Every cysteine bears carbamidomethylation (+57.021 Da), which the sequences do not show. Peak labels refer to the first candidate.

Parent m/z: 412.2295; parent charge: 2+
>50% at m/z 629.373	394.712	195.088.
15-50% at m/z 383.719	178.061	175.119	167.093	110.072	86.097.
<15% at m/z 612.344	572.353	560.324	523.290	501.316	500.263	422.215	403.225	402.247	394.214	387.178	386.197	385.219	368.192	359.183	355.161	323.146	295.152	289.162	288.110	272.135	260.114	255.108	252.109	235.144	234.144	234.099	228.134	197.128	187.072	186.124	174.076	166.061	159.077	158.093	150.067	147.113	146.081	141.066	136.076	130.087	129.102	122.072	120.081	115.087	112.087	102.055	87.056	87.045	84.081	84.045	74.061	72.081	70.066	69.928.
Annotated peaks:
  72.08 imm V
  86.10 imm L/I
  87.06 imm N
  110.07 imm H
  112.09 imm R-NH3
  158.09 y1-NH3
  167.09 a2
  175.12 y1
  195.09 b2
  228.13 int. IN
  234.10 b3-H2O
  252.11 b3
  272.14 y2-NH3
  289.16 y2
  295.15 a4
  323.15 b4
  383.72 y7++
  385.22 y3-NH3
  402.25 y3
  403.23 prec-H2O++
  422.22 b5
  501.32 y4
  572.35 y5
  612.34 y6-NH3
  629.37 y6
Proposed peptide: GHGAVINR
Estimated confidence: 99%
Modified residues: none | Monoisotopic mass: 822.4460 Da | Precursor error: -1.9 ppm | Intensity explained: 59% | Bonds covered: 7 of 7 | Organism: Segatella baroniae | Peptide ends: one end was not made by the enzyme

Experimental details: Organism of origin: Segatella baroniae B14. Sample conditions: strain: B14; material: cells; medium: M2-B. Cleaved with trypsin. Mass spectrometer Q Exactive HF, fragmentation HCD.